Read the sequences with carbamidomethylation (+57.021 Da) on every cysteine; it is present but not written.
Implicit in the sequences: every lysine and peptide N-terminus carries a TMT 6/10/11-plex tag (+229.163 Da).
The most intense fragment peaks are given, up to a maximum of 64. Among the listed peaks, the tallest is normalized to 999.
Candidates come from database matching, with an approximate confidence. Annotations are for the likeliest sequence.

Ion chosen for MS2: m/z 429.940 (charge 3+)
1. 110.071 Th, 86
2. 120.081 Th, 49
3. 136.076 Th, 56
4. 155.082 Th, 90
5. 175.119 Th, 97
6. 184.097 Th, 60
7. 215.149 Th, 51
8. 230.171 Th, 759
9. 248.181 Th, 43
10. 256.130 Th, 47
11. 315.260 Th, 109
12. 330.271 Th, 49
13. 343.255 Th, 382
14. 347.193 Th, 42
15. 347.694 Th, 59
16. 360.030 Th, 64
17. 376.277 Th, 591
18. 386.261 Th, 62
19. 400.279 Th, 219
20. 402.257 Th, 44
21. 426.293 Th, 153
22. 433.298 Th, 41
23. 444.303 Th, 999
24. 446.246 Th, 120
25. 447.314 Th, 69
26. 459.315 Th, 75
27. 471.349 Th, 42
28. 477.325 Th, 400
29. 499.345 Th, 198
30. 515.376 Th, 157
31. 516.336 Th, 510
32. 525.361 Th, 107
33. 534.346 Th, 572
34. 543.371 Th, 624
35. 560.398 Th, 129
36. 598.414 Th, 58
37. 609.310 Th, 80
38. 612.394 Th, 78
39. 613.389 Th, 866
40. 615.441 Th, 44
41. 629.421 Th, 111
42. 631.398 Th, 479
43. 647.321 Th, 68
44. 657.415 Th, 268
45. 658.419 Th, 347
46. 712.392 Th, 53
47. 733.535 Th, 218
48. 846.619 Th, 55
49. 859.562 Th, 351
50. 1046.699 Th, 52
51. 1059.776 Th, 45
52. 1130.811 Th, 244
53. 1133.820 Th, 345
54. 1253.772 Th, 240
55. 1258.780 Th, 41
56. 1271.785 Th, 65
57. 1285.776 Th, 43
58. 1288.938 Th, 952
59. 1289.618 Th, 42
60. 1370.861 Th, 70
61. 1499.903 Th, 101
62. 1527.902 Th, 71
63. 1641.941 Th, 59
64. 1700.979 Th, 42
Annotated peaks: 376.277 y1 +K | 477.325 y2 +T | 534.346 y3 +G | 631.398 y4 +P | 343.255 b1 +L | 444.303 b2 +T | 543.371 b3 +V | 657.415 b4 +N | 459.315 y2-H2O | 516.336 y3-H2O | 613.389 y4-H2O | 426.293 b2-H2O | 525.361 b3-H2O | 315.260 a1 | 515.376 a3 | 629.421 a4 | 155.082 internal PG | 256.130 internal PGT | 230.171 tag ion
Best match: LTVNPGTK
Match probability: 99%
Lower-ranked matches: -
Modified residues: only the fixed ones | Chemical formula: C52[13C]8H104N12[15N]2O16 | Matched intensity: 58% | Protein: Poly [ADP-ribose] polymerase 1 (PARP1, P09874) | Protein positions: 655-662 | Precursor neutral mass: 1286.798 Da | Order not fixed by the main ion series: none

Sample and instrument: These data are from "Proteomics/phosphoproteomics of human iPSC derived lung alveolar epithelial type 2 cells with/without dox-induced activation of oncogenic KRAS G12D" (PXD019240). The sample was taken from Homo sapiens. Experimental condition: strain: iPSC line with NKX2-1 GFP and SFTPC tdTomato reporters; material: iPSC-derived alveolar epithelial type 2 cells; genotype: doxycycline-inducible KRAS G12D in AAVS1; extract: whole proteome; tmt mix: doxycycline vs vehicle. Protease used: trypsin. The instrument was Q Exactive HF-X. Fragments with a clear isotope pattern were recalculated as singly charged ions.